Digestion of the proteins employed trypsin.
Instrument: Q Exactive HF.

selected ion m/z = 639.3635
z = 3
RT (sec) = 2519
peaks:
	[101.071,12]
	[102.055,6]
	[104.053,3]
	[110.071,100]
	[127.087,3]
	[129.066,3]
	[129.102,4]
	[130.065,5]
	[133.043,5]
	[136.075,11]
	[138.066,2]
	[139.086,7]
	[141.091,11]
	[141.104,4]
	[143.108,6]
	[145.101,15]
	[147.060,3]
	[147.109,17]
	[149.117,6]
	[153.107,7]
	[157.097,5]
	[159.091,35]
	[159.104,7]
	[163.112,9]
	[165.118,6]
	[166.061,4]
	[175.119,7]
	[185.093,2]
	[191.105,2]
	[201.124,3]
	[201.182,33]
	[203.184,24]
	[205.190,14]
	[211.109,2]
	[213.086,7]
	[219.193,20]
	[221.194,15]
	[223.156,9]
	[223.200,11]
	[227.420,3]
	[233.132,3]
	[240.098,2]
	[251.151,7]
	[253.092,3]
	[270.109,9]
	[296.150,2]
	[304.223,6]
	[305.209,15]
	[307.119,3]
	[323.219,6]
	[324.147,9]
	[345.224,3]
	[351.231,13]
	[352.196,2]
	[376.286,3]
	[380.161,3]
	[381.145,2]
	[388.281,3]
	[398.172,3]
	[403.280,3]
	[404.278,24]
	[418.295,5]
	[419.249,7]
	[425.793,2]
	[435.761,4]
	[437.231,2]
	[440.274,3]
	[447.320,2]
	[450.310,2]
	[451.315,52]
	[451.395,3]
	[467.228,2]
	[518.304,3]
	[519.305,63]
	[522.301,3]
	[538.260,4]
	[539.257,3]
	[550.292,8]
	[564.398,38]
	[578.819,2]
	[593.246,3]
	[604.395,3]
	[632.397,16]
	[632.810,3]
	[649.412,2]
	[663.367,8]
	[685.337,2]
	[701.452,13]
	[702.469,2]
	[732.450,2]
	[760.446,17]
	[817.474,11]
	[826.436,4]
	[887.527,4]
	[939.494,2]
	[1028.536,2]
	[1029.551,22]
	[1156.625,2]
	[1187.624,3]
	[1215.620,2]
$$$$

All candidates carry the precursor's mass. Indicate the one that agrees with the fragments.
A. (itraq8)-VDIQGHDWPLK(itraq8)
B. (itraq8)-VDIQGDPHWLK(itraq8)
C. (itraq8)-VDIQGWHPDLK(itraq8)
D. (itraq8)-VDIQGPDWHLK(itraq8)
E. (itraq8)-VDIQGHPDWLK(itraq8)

Choose D, (itraq8)-VDIQGPDWHLK(itraq8).

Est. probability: 0.99
What each peak is: 110.07 immonium H; 519.31 b(2); 451.32 y(1); 564.40 y(2); 159.09 immonium W; 404.28 b(1); 1029.55 b(7); 760.45 b(4); 305.21 whole tag; 701.45 y(3); 351.23 y(3) 2+; 101.07 immonium Q; 817.47 b(5); 213.09 internal-PD; 435.76 y(4)-NH3 2+; 887.53 y(4); 1187.62 a(8); 376.29 a(1); 604.40 a(3); 1215.62 b(8); 1156.63 y(7); 732.45 a(4); 578.82 y(7) 2+